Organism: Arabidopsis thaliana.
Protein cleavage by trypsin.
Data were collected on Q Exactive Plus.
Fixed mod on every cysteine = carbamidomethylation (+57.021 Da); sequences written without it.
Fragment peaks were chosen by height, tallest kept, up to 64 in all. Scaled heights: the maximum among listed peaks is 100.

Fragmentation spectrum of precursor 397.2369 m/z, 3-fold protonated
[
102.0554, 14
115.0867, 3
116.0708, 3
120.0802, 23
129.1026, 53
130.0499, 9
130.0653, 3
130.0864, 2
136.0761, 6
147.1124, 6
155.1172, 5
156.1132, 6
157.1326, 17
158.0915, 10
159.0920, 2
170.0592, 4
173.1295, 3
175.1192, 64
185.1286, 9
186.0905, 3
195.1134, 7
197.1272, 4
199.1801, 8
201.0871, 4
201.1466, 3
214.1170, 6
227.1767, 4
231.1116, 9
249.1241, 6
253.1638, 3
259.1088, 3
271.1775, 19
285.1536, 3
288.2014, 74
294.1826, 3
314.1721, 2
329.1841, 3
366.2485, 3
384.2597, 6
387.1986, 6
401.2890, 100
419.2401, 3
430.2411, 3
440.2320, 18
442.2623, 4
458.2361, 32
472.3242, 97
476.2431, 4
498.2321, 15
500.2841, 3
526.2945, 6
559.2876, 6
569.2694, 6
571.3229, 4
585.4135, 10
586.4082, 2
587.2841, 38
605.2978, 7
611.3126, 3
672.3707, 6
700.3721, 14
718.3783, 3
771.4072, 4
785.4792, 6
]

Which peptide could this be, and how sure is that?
{"EFKAELALLR": 0.99}

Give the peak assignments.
{"a1": 102.0554, "F immonium": 120.0802, "internal LA-CO": 157.1326, "y1-NH3": 158.0915, "y1": 175.1192, "internal LA": 185.1286, "internal LL-CO": 199.1801, "internal AE": 201.0871, "y3++": 201.1466, "internal LL": 227.1767, "a2": 249.1241, "b2-H2O": 259.1088, "y2-NH3": 271.1775, "y2": 288.2014, "internal AEL": 314.1721, "internal KAE": 329.1841, "y3-NH3": 384.2597, "b3-H2O": 387.1986, "y3": 401.2890, "b4-H2O": 458.2361, "y4": 472.3242, "b4": 476.2431, "y5": 585.4135, "b5-H2O": 587.2841, "b5": 605.2978, "b6-H2O": 700.3721, "b6": 718.3783, "b7-H2O": 771.4072, "y7": 785.4792}

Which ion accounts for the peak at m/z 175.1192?
The peak at m/z 175.1192 is the ion y1, which here means the last residue (R), charge 1+.